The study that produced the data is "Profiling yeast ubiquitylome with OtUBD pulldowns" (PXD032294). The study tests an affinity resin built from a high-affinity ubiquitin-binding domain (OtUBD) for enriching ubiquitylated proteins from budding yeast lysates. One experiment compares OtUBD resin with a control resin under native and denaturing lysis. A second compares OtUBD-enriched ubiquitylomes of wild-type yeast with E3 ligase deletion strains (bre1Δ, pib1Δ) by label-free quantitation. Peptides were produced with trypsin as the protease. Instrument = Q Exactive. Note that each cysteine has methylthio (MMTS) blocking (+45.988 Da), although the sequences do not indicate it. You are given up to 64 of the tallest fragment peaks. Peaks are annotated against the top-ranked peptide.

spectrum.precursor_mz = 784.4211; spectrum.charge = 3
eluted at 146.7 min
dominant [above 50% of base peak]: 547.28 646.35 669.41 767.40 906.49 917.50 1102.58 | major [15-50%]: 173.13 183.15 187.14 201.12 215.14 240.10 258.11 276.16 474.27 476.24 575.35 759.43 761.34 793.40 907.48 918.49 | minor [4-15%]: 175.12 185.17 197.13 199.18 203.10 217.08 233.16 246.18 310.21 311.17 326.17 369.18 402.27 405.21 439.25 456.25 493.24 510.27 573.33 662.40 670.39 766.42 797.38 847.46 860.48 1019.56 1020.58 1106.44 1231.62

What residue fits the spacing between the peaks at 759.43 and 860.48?
The gap is 101.05, which matches threonine (T), residue mass 101.05.

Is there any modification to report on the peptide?
Yes - cyclisation to pyroglutamate on the N-terminus.

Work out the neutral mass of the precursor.
By the relation M = (m/z − 1.00728) × 3, M is 2350.241 Da.

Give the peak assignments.
175.12: y1 +R
276.16: y2 +T
405.21: y3 +E
476.24: y4 +A
547.28: y5 +A
646.35: y6 +V
759.43: y7 +L
860.48: y8 +T
917.50: y9 +G
1102.58: y11 +GQ
1231.62: y12 +E
793.40: b7
906.49: b8 +I
1019.56: b9 +L
187.14: LT-CO internal
197.13: LT-H2O internal
215.14: LT internal
326.17: PEV internal

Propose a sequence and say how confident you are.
{"[Gln->pyro-Glu]-QDLKPEVILTEGQGTLVAAETR": "secure, 99%"}

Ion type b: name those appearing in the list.
b7, b8 and b9.

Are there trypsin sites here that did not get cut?
No missed cleavages.